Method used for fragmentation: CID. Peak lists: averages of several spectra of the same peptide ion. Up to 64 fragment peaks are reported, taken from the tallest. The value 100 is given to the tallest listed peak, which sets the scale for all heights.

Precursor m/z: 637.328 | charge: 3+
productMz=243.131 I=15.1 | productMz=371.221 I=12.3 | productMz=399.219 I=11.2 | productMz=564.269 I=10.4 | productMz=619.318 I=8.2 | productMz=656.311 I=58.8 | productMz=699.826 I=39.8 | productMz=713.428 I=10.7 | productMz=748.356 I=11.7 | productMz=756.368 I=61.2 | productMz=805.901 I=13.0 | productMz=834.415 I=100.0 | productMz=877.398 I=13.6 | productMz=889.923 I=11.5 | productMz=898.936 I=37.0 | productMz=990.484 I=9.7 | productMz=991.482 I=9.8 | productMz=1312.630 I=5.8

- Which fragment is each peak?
  y5 619.318
y6 748.356
y7 877.398
y8 990.484
y9++ 564.269
y11++ 656.311
y12++ 699.826
y13++ 756.368
y14++ 805.901
y15++ 834.415
y16++ 898.936
b2 243.131
b4 399.219
y16-H2O++ 889.923
a4 371.221
y8 isotope 991.482

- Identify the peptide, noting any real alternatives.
  LEGVLSPSHLEEMELAR
Probability: 99%

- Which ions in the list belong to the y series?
  y5, y6, y7, y8, y9, y11, y12, y13, y14, y15 and y16.

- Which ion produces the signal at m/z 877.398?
  What appears at m/z 877.398 is y7, namely the last 7 residues (EEMELAR), charge 1+.

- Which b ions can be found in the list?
  b2 and b4.

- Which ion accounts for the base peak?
  The signal at m/z 834.415 corresponds to y15++, namely the last 15 residues (GVLSPSHLEEMELAR), charge 2+.